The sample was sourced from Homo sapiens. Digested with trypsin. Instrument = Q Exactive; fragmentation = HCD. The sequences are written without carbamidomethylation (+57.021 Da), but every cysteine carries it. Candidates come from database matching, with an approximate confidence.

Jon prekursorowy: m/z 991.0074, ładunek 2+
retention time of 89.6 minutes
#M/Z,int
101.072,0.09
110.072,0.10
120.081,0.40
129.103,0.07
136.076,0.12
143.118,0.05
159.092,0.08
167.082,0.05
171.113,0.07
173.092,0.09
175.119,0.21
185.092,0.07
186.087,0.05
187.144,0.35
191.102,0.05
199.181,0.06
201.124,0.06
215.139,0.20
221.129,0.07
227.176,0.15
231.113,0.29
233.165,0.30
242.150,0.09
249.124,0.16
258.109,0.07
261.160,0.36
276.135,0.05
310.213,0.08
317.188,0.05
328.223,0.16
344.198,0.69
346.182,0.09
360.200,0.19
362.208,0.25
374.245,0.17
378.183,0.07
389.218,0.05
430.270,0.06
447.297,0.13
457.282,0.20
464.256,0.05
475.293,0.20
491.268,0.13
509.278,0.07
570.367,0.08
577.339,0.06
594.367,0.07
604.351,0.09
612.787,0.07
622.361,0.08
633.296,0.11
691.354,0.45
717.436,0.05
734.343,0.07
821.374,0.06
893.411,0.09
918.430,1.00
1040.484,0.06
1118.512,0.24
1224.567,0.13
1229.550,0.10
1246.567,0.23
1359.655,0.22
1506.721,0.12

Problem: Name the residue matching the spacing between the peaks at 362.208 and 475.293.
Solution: Observed difference: 113.085. Matching residue: leucine or isoleucine (L/I). Residue mass: 113.084.

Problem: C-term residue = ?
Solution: Arginine, written R.

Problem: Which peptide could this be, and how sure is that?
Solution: FTLLFLQEAPSTGSEGQR
Confidence: secure, 99%

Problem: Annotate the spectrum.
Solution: 101.072: imm. Q, 120.081: imm. F, 167.082: internal-PS-H2O, 175.119: y1, 185.092: internal-PS, 186.087: internal-GQ, 187.144: internal-TL-CO, 199.181: internal-LL-CO, 215.139: internal-TL, 221.129: a2, 227.176: internal-LL, 231.113: b2-H2O, 233.165: internal-LF-CO, 242.150: internal-LQ, 249.124: b2, 258.109: internal-QE, 261.160: internal-LF, 310.213: internal-TLL-H2O, 328.223: internal-TLL, 344.198: b3-H2O, 360.200: y3, 362.208: b3, 374.245: internal-LLF, 389.218: internal-FLQ, 447.297: a4, 457.282: b4-H2O, 475.293: b4, 594.367: a5, 604.351: b5-H2O, 622.361: b5, 633.296: y6, 717.436: b6-H2O, 734.343: y7, 821.374: y8, 918.430: y9, 1118.512: y11, 1229.550: y12-NH3, 1246.567: y12, 1359.655: y13, 1506.721: y14

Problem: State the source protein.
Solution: NADPH-dependent diflavin oxidoreductase 1 (NDOR1, Q9UHB4), residues 176 to 193.

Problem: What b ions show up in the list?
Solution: b2, b3, b4 and b5.

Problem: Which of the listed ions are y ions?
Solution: y1, y3, y6, y7, y8, y9, y11, y12, y13 and y14.

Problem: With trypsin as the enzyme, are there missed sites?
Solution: No, none.